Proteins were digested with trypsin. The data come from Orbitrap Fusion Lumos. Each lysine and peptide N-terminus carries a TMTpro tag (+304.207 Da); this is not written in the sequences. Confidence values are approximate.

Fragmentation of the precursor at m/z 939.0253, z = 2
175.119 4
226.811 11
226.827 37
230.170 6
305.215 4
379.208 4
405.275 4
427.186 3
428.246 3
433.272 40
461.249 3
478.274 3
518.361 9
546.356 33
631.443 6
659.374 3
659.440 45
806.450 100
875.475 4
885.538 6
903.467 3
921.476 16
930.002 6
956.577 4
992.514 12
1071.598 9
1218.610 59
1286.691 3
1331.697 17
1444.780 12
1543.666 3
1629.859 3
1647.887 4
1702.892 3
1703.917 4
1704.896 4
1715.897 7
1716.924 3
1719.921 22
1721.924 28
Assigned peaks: 175.12 (y1), 305.22 (cleaved tag), 379.21 (y3), 405.28 (a1), 433.27 (b1), 478.27 (y4), 518.36 (a2), 546.36 (b2), 631.44 (a3), 659.44 (b3), 806.45 (y7), 885.54 (b5), 903.47 (y8-18), 921.48 (y8), 956.58 (b6), 992.51 (y9), 1071.60 (b7), 1218.61 (y11), 1286.69 (b9), 1331.70 (y12), 1444.78 (y13)
Ranking:
  QILPEAN(+0.98)SQIVGFR: 99%
Mods: deamidation on N7; Elemental formula: C78[13C]7H138N20[15N]2O25; Monoisotopic mass: 1876.0379 Da; Precursor error: -1.0 ppm; Matched intensity: 72%; Cleavages seen: 10 of 13; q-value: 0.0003; Observed mass: 1876.036 Da; Order taken from the database: P4-E5, S8-Q9, G12-F13